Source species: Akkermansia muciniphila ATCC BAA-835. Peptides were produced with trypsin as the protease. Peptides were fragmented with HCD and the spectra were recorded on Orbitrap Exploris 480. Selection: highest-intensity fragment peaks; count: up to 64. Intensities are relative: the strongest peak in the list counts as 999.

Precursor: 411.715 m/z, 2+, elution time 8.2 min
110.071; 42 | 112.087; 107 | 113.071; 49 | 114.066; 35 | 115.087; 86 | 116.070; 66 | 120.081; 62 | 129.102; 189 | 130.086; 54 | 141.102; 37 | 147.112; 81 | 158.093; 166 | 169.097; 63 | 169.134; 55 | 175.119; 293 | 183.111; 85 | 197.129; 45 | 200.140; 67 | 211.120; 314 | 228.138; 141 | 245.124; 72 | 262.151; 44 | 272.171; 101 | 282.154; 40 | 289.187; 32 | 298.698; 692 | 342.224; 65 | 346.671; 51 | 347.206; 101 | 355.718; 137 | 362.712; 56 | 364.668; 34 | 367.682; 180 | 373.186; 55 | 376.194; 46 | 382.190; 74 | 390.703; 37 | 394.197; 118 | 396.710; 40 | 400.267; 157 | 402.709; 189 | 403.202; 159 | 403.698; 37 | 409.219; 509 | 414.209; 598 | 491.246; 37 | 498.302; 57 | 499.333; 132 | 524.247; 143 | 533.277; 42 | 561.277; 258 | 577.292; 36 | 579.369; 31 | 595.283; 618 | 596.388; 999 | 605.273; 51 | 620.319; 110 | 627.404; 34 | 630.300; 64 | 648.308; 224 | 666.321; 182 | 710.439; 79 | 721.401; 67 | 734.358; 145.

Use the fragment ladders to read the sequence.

With m/z 411.715 and charge 2+, the precursor has a neutral mass of 821.415 Da.

For the y series, read from the C-terminus and start from water plus a proton (19.018):
y1 175.119: +156.101 = R
y2 262.151: +87.032 = S
y3 409.219: +147.068 = F
y4 524.247: +115.028 = D
y5 595.283: +71.036 = A
Beyond the last y ion, up to the whole peptide (MH+): 227.14 = possibly A + R, or L/I + N, or Q + V

b series, read from the N-terminus, beginning at a proton (1.007):
b? 414.209: +413.202 = an open gap
b? 561.277: +147.068 = F
b? 648.308: +87.031 = S
From: last b ion; to: whole peptide (MH+ - H2O); difference: 156.10 = R

Sequence with mass gaps: {227.14}ADFSR.

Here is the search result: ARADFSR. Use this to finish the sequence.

227.14 Da is AR, whose residues add up to 227.138.
Calculated mass 821.414 Da; observed 821.415 Da.

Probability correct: 99%
Matched peaks: R-NH3 immonium at 112.087; F immonium at 120.081; y1-NH3+ at 158.093; y1+ at 175.119; b2-NH3+ at 211.120; y2-NH3+ at 245.124; y2+ at 262.151; b3-NH3+ at 282.154; y6-NH3++ at 367.682; y6++ at 376.194; precursor-H2O++ at 402.709; precursor-NH3++ at 403.202; y3+ at 409.219; b4+ at 414.209; y4+ at 524.247; b5+ at 561.277; y5+ at 595.283; a6+ at 620.319; b6-H2O+ at 630.300; b6+ at 648.308; y6-NH3+ at 734.358